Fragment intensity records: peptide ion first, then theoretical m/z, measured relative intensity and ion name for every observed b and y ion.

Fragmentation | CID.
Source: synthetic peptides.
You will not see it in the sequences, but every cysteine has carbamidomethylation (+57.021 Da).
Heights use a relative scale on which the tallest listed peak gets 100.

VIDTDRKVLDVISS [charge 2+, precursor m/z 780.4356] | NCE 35
306.166 2 y3
328.187 19 b3
405.234 3 y4
414.732 1 b7^2
429.234 3 b4
430.758 1 y8^2
464.267 4 b8^2
508.809 4 y9^2
520.261 4 y5
520.809 18 b9^2
544.261 14 b5
566.322 1 y10^2
578.322 50 b10^2
616.846 24 y11^2
627.856 37 b11^2
633.345 3 y6
674.359 12 y12^2
684.398 100 b12^2
700.362 11 b6
727.914 44 b13^2
730.901 4 y13^2
732.414 2 y7
828.457 25 b7
860.509 2 y8
927.526 40 b8
1016.610 34 y9
1040.610 55 b9
1131.637 2 y10
1155.637 91 b10
1232.684 2 y11
1254.705 18 b11
1347.711 6 y12
1367.789 3 b12
1454.821 1 b13
1460.796 1 y13

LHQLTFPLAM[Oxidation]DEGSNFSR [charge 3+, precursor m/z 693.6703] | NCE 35
205.113 1 y3^2
246.650 1 b4^2
251.150 3 b2
262.135 9 y4^2
262.151 9 y2
297.174 1 b5^2
334.162 2 y6^2
370.708 1 b6^2
379.209 3 b3
398.683 1 y7^2
409.219 10 y3
419.235 9 b7^2
456.196 2 y8^2
475.777 7 b8^2
492.293 5 b4
511.295 23 b9^2
523.262 13 y4
529.714 27 y9^2
565.233 32 y10^2
584.813 26 b10^2
593.341 17 b5
610.294 14 y5
642.326 22 b11^2
667.316 64 y6
670.301 100 y12^2
706.848 18 b12^2
735.358 8 b13^2
740.409 52 b6
743.835 24 y13^2
778.874 9 b14^2
794.359 6 y14^2
796.358 17 y7
835.896 12 b15^2
850.901 3 y15^2
909.430 20 b16^2
911.385 33 y8
914.930 6 y16^2
950.546 22 b8
952.946 9 b17^2
983.460 1 y17^2
1021.583 15 b9
1058.421 25 y9
1129.458 10 y10
1168.618 3 b10
1242.542 1 y11
1283.645 1 b11
1339.595 1 y12
1412.688 1 b12
1486.663 1 y13

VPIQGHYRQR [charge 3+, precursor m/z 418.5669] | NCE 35
152.092 1 y2^2
175.119 1 y1
197.128 6 b2
230.143 1 y3^2
303.178 1 y2
310.213 2 b3
311.675 1 y4^2
316.679 1 b6^2
380.204 5 y5^2
398.211 1 b7^2
408.715 9 y6^2
438.271 1 b4
472.744 25 y7^2
476.262 1 b8^2
495.293 1 b5
529.286 100 y8^2
540.291 1 b9^2
577.812 76 y9^2
622.342 1 y4
632.352 1 b6
816.422 1 y6

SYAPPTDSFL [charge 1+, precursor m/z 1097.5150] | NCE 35
322.140 1 b3
366.202 1 y3
419.193 1 b4
481.229 1 y4
516.245 1 b5
582.277 1 y5
617.293 1 b6
679.330 2 y6
732.320 2 b7
776.383 100 y7
819.352 4 b8
847.420 18 y8
966.420 12 b9
1010.483 1 y9

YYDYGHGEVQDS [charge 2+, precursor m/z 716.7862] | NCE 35
221.077 5 y2
327.134 12 b2
349.135 10 y3
386.167 1 y7^2
400.156 1 b6^2
414.678 1 y8^2
428.667 1 b7^2
442.161 20 b3
448.204 7 y4
493.188 1 b8^2
496.209 1 y9^2
542.722 5 b9^2
553.723 1 y10^2
577.246 5 y5
605.224 3 b4
606.751 41 b10^2
634.268 3 y6
635.255 3 y11^2
662.246 1 b5
664.265 100 b11^2
771.327 5 y7
799.305 8 b6
828.348 11 y8
856.326 2 b7
985.369 29 b8
991.412 16 y9
1084.437 55 b9
1106.438 30 y10
1212.496 37 b10
1269.502 1 y11
1327.523 1 b11

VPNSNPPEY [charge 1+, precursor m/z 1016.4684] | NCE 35
311.124 1 y2
311.171 1 b3
398.203 1 b4
408.177 7 y3
505.229 100 y4
512.246 10 b5
609.299 4 b6
619.272 5 y5
706.304 2 y6
706.352 2 b7
820.347 2 y7
835.394 11 b8
917.400 6 y8

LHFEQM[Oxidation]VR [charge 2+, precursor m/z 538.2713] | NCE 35
175.119 1 y1
251.150 48 b2
274.187 1 y2
275.144 1 y4^2
398.219 15 b3
401.681 1 b6^2
413.200 1 y6^2
421.223 2 y3
451.215 1 b7^2
481.729 39 y7^2
527.261 5 b4
549.281 6 y4
655.320 1 b5
678.324 18 y5
802.355 1 b6
825.392 100 y6
901.424 2 b7
962.451 1 y7

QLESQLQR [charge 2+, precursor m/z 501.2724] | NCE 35
175.119 40 y1
242.150 25 b2
303.178 44 y2
316.180 4 y5^2
371.193 11 b3
380.701 28 y6^2
416.262 100 y3
437.243 13 y7^2
458.225 19 b4
544.320 20 y4
586.283 5 b5
631.352 58 y5
699.367 7 b6
760.395 52 y6
827.426 14 b7
873.479 23 y7

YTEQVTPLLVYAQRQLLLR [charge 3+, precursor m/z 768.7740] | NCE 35
265.118 3 b2
288.203 1 y2
394.161 1 b3
399.769 1 y6^2
401.287 1 y3
499.317 1 y8^2
514.371 1 y4
522.219 5 b4
580.849 1 y9^2
621.288 9 b5
630.383 3 y10^2
642.430 1 y5
686.925 2 y11^2
722.336 3 b6
743.467 1 y12^2
791.993 48 y13^2
798.531 1 y6
819.388 1 b7
842.517 100 y14^2
892.051 50 y15^2
895.975 1 b15^2
926.589 1 y7
932.472 1 b8
952.517 1 b16^2
956.081 41 y16^2
1009.060 1 b17^2
1020.602 53 y17^2
1045.556 1 b9
1065.602 1 b18^2
1071.126 6 y18^2
1144.625 1 b10
1259.758 1 y10
1307.688 1 b11
1372.842 1 y11

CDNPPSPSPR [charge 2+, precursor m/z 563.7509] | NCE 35
175.119 3 y1
272.148 7 y5^2
272.172 7 y2
276.065 27 b2
320.674 2 y6^2
359.204 2 y3
369.201 29 y7^2
390.108 49 b3
426.222 12 y8^2
456.257 48 y4
483.736 1 y9^2
487.161 12 b4
543.289 9 y5
584.213 4 b5
640.341 38 y6
671.245 22 b6
737.394 100 y7
768.298 1 b7
851.437 22 y8
855.330 5 b8
952.383 5 b9
966.464 1 y9

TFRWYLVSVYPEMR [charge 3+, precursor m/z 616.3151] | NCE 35
175.119 1 y1
249.123 1 b2
266.631 7 y4^2
296.156 2 b4^2
306.159 2 y2
348.163 18 y5^2
397.697 2 y6^2
405.224 2 b3
434.229 8 b6^2
435.202 4 y3
441.213 17 y7^2
483.763 37 b7^2
490.747 7 y8^2
527.279 27 b8^2
532.255 79 y4
547.289 5 y9^2
576.814 71 b9^2
591.304 4 b4
658.345 49 b10^2
695.318 100 y5
754.367 5 b5
771.393 11 b12^2
794.387 19 y6
836.913 4 b13^2
867.451 16 b6
873.445 4 y13^2
881.419 28 y7
966.520 18 b7
980.487 6 y8
1053.552 5 b8
1093.571 1 y9
1152.620 8 b9
1315.683 1 b10

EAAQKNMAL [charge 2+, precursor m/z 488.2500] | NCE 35
132.102 1 y1
201.087 10 b2
203.139 40 y2
272.124 7 b3
288.662 1 y5^2
321.664 1 b6^2
334.180 6 y3
352.692 18 y6^2
387.184 7 b7^2
388.210 37 y7^2
400.183 24 b4
422.703 100 b8^2
423.729 38 y8^2
448.222 11 y4
528.278 4 b5
576.317 75 y5
642.321 3 b6
704.376 20 y6
773.361 26 b7
775.413 24 y7
844.398 41 b8
846.450 3 y8

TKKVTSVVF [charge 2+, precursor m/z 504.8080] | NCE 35
166.086 9 y1
229.160 1 b4^2
230.150 9 b2
265.155 16 y2
323.200 1 b6^2
358.245 4 b3
364.223 1 y3
372.734 8 b7^2
422.269 100 b8^2
451.255 1 y4
454.284 1 y8^2
457.313 7 b4
552.303 2 y5
558.361 7 b5
645.393 3 b6
651.371 1 y6
744.461 32 b7
779.466 12 y7
843.530 22 b8
907.561 1 y8